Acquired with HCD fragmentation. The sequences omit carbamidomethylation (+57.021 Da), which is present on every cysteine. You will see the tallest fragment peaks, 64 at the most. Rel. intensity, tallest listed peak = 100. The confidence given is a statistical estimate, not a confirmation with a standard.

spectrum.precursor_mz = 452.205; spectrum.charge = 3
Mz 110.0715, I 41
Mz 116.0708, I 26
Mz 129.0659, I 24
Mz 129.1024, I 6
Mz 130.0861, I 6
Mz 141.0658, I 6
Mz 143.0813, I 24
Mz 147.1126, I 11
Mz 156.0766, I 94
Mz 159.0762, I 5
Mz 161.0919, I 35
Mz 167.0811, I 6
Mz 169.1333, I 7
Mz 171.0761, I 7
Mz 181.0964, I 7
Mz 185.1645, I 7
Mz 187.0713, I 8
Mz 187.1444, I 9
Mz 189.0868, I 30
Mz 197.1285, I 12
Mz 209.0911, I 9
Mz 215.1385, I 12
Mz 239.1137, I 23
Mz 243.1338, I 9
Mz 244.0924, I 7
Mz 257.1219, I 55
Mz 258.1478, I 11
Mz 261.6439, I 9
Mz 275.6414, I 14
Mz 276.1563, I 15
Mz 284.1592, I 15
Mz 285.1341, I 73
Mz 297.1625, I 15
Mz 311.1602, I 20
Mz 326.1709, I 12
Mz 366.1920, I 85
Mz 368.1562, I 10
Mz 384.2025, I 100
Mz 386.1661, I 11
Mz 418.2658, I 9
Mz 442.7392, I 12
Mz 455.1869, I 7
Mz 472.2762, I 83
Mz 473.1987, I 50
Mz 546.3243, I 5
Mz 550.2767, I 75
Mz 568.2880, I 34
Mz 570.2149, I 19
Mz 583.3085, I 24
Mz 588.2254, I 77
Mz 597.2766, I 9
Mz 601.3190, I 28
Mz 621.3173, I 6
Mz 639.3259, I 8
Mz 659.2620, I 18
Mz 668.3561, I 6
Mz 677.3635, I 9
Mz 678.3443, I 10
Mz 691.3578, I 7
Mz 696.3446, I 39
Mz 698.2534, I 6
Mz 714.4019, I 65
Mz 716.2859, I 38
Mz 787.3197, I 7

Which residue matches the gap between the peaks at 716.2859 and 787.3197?
The spacing of 71.0338 matches alanine (A), whose residue mass is 71.0371.

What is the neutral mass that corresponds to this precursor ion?
The m/z less the proton mass (1.00728), all multiplied by 3, is 1353.593 Da.

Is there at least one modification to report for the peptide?
No, none.

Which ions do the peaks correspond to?
ion	m/z
y1	156.0766
y2	257.1219
y2++	129.0659
y3	386.1661
y4	473.1987
y5	588.2254
y6	659.2620
y7	716.2859
y8	787.3197
b2	285.1341
b3	384.2025
b5	568.2880
b6	639.3259
b7	696.3446
y2-H2O	239.1137
y3-H2O	368.1562
y4-H2O	455.1869
y5-H2O	570.2149
b3-H2O	366.1920
b5-H2O	550.2767
b5-H2O++	275.6414
b6-H2O	621.3173
b6-H2O++	311.1602
SA-H2O internal	141.0658
SA internal	159.0762
VP-CO internal	169.1333
AD internal	187.0713
VP internal	197.1285
GAD internal	244.0924
VPS internal	284.1592
immonium H	110.0715

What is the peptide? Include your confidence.
HFVPSAGADSETH
Match confidence: high

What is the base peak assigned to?
m/z 384.2025 represents b3, namely the first 3 residues (HFV), charge 1+.

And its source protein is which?
Solute carrier organic anion transporter family member 1B1 (SLCO1B1, Q9Y6L6), residues 678 to 690.